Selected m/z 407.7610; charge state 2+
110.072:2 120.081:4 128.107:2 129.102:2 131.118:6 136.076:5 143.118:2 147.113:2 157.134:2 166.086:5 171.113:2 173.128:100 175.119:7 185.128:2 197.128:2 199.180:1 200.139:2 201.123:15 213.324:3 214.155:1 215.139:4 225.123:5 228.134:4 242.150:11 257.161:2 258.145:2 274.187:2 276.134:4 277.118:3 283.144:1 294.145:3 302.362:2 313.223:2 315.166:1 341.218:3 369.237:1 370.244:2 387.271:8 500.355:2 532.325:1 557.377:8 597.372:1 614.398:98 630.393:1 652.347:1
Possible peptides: {"SLGGIIVR": 0.99}
Calculated mass: 813.5072 Da; Error: +0.3 ppm; Share of listed intensity explained: 77%; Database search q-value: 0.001; Precursor neutral mass: 813.507 Da; Termini: one end was not made by the enzyme; Residues the ladder does not order: S1-L2
Peak identities:
mz,ion
143.12,LG-CO internal
171.11,LG internal
173.13,a2
175.12,y1
201.12,b2
228.13,LGG internal
257.16,y2-NH3
258.15,b3
274.19,y2
315.17,b4
341.22,LGGI internal
370.24,y3-NH3
387.27,y3
500.36,y4
557.38,y5
597.37,y6-NH3
614.40,y6

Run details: The sample comes from Legionella pneumophila. Proteolysis: trypsin. The spectra come from Q Exactive, and fragmentation was by HCD.